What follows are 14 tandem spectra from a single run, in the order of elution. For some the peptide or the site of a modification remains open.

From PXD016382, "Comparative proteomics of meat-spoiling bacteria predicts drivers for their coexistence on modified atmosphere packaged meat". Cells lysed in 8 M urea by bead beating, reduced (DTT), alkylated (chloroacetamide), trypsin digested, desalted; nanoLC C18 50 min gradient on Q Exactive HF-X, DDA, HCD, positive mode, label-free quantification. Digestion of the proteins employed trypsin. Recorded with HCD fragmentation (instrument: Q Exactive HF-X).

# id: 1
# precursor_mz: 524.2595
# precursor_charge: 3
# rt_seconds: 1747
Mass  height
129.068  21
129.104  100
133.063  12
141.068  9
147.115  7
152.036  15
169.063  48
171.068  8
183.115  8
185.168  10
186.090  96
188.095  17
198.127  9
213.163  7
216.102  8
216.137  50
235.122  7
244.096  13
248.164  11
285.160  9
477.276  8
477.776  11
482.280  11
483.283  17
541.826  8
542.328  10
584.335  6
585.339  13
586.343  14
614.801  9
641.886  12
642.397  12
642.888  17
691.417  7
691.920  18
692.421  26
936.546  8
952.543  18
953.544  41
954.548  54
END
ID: DQVSQEEIAH[Carbamidomethyl]ETK [0.25]
Assignments:
- 244.096: b2
- 248.164: y2
- 614.801: y10^2+
- 216.102: a2
- 147.115: y1

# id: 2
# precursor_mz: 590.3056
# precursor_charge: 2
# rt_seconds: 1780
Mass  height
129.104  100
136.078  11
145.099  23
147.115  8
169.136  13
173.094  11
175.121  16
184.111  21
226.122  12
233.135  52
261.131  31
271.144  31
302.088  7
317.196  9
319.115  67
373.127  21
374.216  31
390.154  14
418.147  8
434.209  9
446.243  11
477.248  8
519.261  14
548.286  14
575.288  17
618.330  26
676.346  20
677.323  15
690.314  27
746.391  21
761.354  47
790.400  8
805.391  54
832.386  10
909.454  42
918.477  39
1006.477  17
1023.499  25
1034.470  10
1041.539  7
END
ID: M[Oxidation]LIEQANTSR via the M+1 peak [0.99]
Mods: oxidation on M1
Matched intensity: 29%
Assignments:
- 805.391: y7
- 233.135: a2
- 918.477: y8
- 261.131: b2
- 374.216: b3
- 676.346: y6
- 175.121: y1
- 548.286: y5
- 477.248: y4

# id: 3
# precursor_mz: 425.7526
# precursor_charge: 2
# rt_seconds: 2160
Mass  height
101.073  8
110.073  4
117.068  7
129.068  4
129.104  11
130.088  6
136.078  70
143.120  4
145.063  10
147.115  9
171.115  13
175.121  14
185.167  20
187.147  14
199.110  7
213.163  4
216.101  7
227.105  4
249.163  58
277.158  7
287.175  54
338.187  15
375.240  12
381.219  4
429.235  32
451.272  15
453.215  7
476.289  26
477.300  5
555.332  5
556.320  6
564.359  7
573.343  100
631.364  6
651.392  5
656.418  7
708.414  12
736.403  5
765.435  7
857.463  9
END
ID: LYPTSIR via the M+1 peak [0.99]
Mods: none
Matched intensity: 61%
Assignments:
- 573.343: y5
- 136.078: Y immonium
- 249.163: a2
- 287.175: y5^2+
- 476.289: y4
- 175.121: y1
- 171.115: internal-PT-CO
- 375.240: y3
- 277.158: b2
- 199.110: internal-PT
- 556.320: y5-NH3
- 555.332: y5-H2O
- 736.403: y6

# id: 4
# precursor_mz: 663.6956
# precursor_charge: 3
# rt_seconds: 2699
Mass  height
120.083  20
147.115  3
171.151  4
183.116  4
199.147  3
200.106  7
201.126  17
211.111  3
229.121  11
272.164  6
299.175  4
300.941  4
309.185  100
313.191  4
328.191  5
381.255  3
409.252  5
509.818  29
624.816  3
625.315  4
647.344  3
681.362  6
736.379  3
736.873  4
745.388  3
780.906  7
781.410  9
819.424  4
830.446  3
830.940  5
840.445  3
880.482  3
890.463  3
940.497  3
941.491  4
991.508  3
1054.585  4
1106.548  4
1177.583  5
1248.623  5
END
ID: EVVVAQLAADTATAEGDKAK via the M+2 peak [0.99]
Mods: none
Matched intensity: 38%
Assignments:
- 201.126: a2
- 229.121: b2
- 781.410: y16^2+ iso1
- 780.906: y16^2+
- 681.362: y14^2+
- 830.940: y17^2+ iso1
- 328.191: b3
- 1177.583: y12
- 409.252: b4-H2O
- 1248.623: y13
- 313.191: internal-AQL
- 736.873: y15-NH3^2+
- 299.175: internal-VAQ
- 1106.548: y11
- 819.424: y8
- 625.315: y13^2+ iso1
- 830.446: y17^2+
- 736.379: y15-H2O^2+
- 147.115: y1
- 211.111: b2-H2O
- 890.463: y9
- 624.816: y13^2+
- 745.388: y15^2+
- 647.344: y6

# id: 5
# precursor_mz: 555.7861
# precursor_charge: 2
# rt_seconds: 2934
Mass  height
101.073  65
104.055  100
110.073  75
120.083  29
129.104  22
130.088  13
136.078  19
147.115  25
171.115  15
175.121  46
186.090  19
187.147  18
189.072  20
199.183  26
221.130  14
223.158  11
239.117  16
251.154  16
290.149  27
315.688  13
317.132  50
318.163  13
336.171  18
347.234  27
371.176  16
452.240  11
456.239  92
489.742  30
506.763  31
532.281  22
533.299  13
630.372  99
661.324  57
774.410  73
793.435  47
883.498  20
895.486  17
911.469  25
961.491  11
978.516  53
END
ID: MGQYPWSLK via the M+1 peak [0.99]
Mods: none
Matched intensity: 44%
Assignments:
- 104.055: M immonium
- 630.372: y5
- 101.073: Q immonium
- 978.516: y8
- 317.132: b3
- 793.435: y6
- 347.234: y3
- 147.115: y1
- 129.104: y1-H2O
- 189.072: b2
- 136.078: Y immonium
- 371.176: internal-PWS
- 130.088: y1-NH3
- 315.688: y5^2+
- 961.491: y8-NH3

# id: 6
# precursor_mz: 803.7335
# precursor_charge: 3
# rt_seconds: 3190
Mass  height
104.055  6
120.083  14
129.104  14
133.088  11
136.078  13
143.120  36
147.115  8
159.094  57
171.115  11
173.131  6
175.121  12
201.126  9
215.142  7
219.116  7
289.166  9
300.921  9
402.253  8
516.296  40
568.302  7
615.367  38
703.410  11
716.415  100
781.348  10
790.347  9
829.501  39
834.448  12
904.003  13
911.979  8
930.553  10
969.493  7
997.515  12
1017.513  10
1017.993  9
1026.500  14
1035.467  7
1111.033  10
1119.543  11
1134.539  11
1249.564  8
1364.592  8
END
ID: GLWDDERYVDDNTLTVNINR via the M+1 peak [0.99]
Mods: none
Matched intensity: 77%
Assignments:
- 716.415: y6
- 159.094: W immonium
- 516.296: y4
- 829.501: y7
- 615.367: y5
- 143.120: a2
- 1026.500: y17^2+
- 136.078: Y immonium
- 175.121: y1
- 171.115: b2
- 1134.539: b9
- 1119.543: y18^2+
- 781.348: b13-H2O^2+
- 1111.033: y18-NH3^2+
- 930.553: y8
- 289.166: y2
- 790.347: b13^2+
- 1017.993: y17-NH3^2+
- 201.126: internal-TV
- 1249.564: b10
- 1364.592: b11
- 402.253: y3
- 1035.467: b8
- 215.142: internal-TL
- 173.131: internal-TV-CO

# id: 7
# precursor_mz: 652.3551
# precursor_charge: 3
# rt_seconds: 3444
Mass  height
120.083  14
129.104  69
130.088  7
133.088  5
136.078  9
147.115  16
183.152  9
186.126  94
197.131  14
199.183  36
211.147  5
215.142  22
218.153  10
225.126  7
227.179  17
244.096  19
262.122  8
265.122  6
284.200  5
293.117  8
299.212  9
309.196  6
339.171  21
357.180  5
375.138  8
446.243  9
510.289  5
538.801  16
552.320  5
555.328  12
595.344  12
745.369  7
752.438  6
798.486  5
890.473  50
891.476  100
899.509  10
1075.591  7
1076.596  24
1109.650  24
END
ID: ELNMDQIPIFTVYNKK via the M+2 peak [0.90]
Mods: none
Matched intensity: 32%
Taxon: Carnobacterium divergens
Assignments:
- 129.104: y1-H2O
- 1109.650: y9
- 215.142: a2
- 339.171: b3-H2O
- 147.115: y1
- 120.083: F immonium
- 555.328: y9^2+
- 899.509: y7
- 136.078: Y immonium
- 375.138: internal-MDQ
- 225.126: b2-H2O
- 130.088: y1-NH3
- 752.438: y6
- 357.180: b3
- 552.320: y4

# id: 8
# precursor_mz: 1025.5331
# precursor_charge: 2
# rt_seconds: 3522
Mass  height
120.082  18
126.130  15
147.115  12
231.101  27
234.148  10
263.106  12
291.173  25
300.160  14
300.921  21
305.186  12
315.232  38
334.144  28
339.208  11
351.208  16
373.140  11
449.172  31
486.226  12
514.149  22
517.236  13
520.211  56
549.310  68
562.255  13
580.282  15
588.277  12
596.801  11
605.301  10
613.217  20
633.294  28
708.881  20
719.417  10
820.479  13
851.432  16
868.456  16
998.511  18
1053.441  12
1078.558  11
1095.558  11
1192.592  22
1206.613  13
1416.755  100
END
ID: ADFDALPIQEETGLPFASK via the M+1 peak [0.99]
Mods: none
Matched intensity: 59%
Taxon: Carnobacterium divergens
Assignments:
- 1416.755: y13
- 549.310: y5
- 520.211: b5
- 449.172: b4
- 334.144: b3
- 633.294: b6
- 231.101: internal-ET
- 708.881: y13^2+
- 120.082: F immonium
- 300.160: internal-DAL
- 1206.613: y11
- 147.115: y1
- 263.106: internal-DF
- 305.186: y3
- 1078.558: y10
- 339.208: internal-PIQ
- 719.417: y7
- 605.301: a6
- 234.148: y2

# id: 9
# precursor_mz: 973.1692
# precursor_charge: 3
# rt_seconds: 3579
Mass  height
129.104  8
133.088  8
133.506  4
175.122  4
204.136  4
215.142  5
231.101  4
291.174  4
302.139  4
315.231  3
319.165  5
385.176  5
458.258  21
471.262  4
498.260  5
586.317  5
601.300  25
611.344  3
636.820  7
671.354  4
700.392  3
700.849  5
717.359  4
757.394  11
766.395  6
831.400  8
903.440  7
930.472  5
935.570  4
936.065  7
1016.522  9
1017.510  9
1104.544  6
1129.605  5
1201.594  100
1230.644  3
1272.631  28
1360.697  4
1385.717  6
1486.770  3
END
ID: ISKEEMNAILTEATLAPSSVNMQPWR via the M+1 peak [0.99]
Mods: none
Matched intensity: 73%
Assignments:
- 1201.594: y10
- 1272.631: y11
- 601.300: y10^2+
- 757.394: b14-H2O^2+
- 1017.510: y8
- 1016.522: b9
- 831.400: y6
- 903.440: b8
- 636.820: y11^2+
- 766.395: b14^2+
- 1385.717: y12
- 1104.544: y9
- 586.317: y4
- 1129.605: b10
- 215.142: internal-LT
- 930.472: y7
- 302.139: internal-TEA
- 717.359: y5
- 175.122: y1
- 231.101: internal-TE
- 671.354: b12-H2O^2+
- 1486.770: y13

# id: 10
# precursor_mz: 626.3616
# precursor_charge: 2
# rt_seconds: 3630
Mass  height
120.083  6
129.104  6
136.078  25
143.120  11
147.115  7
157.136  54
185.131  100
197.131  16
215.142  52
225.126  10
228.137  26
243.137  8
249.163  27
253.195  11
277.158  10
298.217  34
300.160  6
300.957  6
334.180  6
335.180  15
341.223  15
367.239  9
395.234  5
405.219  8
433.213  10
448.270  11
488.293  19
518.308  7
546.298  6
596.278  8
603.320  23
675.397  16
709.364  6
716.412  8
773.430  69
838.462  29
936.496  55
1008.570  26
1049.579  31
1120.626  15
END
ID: EIGLYNILGMK via the M+1 peak [0.90]
Mods: none
Matched intensity: 29%
Assignments:
- 215.142: a2
- 838.462: y7
- 1008.570: y9
- 136.078: Y immonium
- 675.397: y6
- 341.223: internal-NIL
- 335.180: y3
- 448.270: y4
- 225.126: b2-H2O
- 243.137: b2
- 147.115: y1
- 129.104: y1-H2O
- 334.180: internal-GLY
- 300.160: b3
- 395.234: b4-H2O

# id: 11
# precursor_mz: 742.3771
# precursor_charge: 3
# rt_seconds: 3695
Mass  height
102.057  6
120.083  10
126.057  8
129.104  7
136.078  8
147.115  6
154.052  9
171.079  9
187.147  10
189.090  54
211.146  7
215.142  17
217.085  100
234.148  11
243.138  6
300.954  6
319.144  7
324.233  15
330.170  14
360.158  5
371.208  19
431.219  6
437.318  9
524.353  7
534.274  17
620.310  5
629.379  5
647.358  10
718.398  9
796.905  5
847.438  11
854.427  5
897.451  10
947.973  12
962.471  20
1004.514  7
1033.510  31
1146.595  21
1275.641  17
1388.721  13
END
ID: SEITSNGFLELADEALYHSK via the M+1 peak [0.99]
Mods: none
Matched intensity: 85%
Taxon: Carnobacterium divergens
Assignments:
- 217.085: b2
- 189.090: a2
- 1033.510: y9
- 1146.595: y10
- 962.471: y8
- 371.208: y3
- 534.274: y4
- 215.142: internal-IT
- 1275.641: y11
- 330.170: b3
- 1388.721: y12
- 947.973: y17^2+
- 847.438: y7
- 234.148: y2
- 647.358: y5
- 897.451: y16^2+
- 187.147: internal-IT-CO
- 120.083: F immonium
- 718.398: y6
- 136.078: Y immonium
- 1004.514: y18^2+
- 129.104: y1-H2O
- 319.144: internal-NGF
- 243.138: internal-EI
- 431.219: b4
- 102.057: E immonium
- 147.115: y1
- 360.158: internal-TSNG
- 796.905: y14^2+

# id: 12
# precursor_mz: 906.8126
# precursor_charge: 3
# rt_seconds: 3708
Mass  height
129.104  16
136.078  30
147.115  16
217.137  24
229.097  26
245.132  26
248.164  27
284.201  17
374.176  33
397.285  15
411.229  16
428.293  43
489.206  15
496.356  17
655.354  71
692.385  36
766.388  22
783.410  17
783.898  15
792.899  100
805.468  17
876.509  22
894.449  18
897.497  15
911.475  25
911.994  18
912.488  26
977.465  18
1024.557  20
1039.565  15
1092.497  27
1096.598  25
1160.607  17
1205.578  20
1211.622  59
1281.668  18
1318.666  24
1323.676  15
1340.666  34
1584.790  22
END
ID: DKLLFQESAQYLEQLQQPFYTK via the M+1 peak [0.90]
Mods: none
Matched intensity: 32%
Assignments:
- 655.354: y5
- 136.078: Y immonium
- 248.164: y2
- 911.475: y7
- 766.388: y6-NH3
- 1024.557: y8
- 1281.668: y10
- 894.449: y7-NH3
- 1160.607: b10
- 783.410: y6
- 129.104: y1-H2O
- 147.115: y1
- 411.229: y3
- 1323.676: b11

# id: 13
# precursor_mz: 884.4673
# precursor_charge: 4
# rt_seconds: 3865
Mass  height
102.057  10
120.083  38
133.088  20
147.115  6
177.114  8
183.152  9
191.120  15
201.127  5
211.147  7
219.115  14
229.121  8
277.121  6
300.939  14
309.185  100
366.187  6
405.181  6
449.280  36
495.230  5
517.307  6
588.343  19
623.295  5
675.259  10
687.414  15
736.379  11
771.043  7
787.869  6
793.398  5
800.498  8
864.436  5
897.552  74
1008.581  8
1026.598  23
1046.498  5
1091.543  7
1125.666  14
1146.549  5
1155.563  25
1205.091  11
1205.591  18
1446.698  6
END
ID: AFFEQLGAPTHFKEYDLGEEVVEPLVAQLEK via the M+1 peak [0.90]
Mods: none
Matched intensity: 70%
Assignments:
- 897.552: y8
- 120.083: F immonium
- 449.280: y8^2+
- 1155.563: b20^2+
- 1026.598: y9
- 588.343: y5
- 1205.591: b21^2+ iso1
- 687.414: y6
- 191.120: a2
- 1125.666: y10
- 219.115: b2
- 736.379: b6
- 1205.091: b21^2+
- 102.057: E immonium
- 183.152: internal-PL-CO
- 229.121: internal-DL
- 1008.581: y9-H2O
- 800.498: y7
- 211.147: internal-PL
- 517.307: y4
- 366.187: b3
- 147.115: y1
- 405.181: internal-FEQ
- 277.121: internal-FE
- 864.436: b8
- 793.398: b7
- 201.127: internal-DL-CO
- 623.295: b5
- 495.230: b4
- 1146.549: b20-H2O^2+

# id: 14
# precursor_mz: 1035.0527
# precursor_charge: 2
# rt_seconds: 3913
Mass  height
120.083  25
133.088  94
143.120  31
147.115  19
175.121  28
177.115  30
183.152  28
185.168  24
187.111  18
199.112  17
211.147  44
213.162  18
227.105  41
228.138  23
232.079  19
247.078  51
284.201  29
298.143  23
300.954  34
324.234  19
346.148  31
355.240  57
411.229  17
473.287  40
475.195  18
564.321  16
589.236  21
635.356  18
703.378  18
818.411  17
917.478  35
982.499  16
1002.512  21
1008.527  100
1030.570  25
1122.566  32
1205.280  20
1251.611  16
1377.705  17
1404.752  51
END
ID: DVTIYVAEFIVNQGTAAEK via the M+1 peak [0.85]; IYGRLDVENPFEAFLER via the M+1 peak [0.10]
More than one sequence is compatible with the scan.
Mods: none
Matched intensity: 16%
Taxon: Carnobacterium divergens
Assignments for the first candidate:
- 917.478: y9
- 1030.570: y10
- 120.083: F immonium
- 298.143: b3-H2O
- 147.115: y1
- 187.111: a2
- 818.411: y8
- 1377.705: y13
- 411.229: b4-H2O